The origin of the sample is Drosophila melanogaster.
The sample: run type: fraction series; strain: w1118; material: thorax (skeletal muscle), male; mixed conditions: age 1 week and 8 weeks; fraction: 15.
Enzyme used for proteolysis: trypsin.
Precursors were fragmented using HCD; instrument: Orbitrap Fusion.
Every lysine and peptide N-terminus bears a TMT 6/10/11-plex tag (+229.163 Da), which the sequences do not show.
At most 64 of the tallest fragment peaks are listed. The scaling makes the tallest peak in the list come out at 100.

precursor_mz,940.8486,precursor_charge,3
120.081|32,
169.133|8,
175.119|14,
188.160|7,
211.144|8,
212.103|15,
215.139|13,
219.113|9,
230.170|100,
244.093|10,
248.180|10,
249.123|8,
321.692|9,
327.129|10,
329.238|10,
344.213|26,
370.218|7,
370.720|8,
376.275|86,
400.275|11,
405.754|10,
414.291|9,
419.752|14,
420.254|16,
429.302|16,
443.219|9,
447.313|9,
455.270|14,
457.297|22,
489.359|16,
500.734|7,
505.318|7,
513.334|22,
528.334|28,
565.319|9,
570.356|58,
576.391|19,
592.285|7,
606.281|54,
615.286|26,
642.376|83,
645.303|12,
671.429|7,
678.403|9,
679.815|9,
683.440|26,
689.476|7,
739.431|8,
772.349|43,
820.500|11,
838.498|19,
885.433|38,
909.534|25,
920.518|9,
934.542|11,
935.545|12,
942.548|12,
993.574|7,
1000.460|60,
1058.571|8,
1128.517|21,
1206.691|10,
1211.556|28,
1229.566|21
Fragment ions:
376.275,y(1) +K
513.334,y(2) +H
570.356,y(3) +G
683.440,y(4) +L
820.500,y(5) +H
934.542,y(6) +N
344.213,b(1) +N
457.297,b(2) +I
528.334,b(3) +A
642.376,b(4) +N
739.431,b(5) +P
838.498,b(6) +V
909.534,b(7) +A
429.302,a(2)
230.170,tag ion
935.545,y(6) iso1
Rank 1: NIANPVAM[Oxidation]ISASIDMLNHLGHK (low); alternatively NIANPVAMISASIDM[Oxidation]LNHLGHK (low)
Taxon: Drosophila melanogaster
Precursor neutral mass: 2819.524 Da